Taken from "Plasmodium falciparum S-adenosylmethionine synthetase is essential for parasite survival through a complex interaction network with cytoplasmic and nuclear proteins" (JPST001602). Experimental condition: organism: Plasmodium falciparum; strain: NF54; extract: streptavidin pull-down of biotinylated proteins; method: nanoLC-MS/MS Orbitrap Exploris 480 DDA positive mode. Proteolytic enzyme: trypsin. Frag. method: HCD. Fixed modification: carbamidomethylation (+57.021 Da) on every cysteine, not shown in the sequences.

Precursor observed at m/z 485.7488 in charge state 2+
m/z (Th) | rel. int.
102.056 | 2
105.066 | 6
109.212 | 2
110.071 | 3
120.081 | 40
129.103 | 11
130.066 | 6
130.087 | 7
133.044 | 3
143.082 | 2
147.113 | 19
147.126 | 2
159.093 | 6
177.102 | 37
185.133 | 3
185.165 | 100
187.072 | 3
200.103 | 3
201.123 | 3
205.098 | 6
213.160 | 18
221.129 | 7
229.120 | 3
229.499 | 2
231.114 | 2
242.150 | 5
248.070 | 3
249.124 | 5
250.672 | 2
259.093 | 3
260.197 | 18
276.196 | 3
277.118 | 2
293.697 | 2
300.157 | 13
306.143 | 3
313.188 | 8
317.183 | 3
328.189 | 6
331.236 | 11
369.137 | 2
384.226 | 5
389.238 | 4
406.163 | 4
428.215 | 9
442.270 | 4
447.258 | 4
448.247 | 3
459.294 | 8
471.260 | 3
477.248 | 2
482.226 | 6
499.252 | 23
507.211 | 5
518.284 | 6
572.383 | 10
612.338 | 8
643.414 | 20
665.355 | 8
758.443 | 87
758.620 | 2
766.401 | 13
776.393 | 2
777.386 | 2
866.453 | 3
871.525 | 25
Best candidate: GFTFEELK (confidence 0.99)
Calculated mass: 969.4807 Da | Precursor mass error: +2.4 ppm | Bond coverage: 6 of 7 | Observed mass: 969.483 Da | Order taken from the database: G1-F2
Fragment annotation:
102.056 → Imm-E
120.081 → Imm-F
129.103 → y1-H2O
130.087 → y1-NH3
147.113 → y1
177.102 → a2
205.098 → b2
260.197 → y2
306.143 → b3
389.238 → y3
406.163 → int FEE
507.211 → int TFEE
518.284 → y4
665.355 → y5
766.401 → y6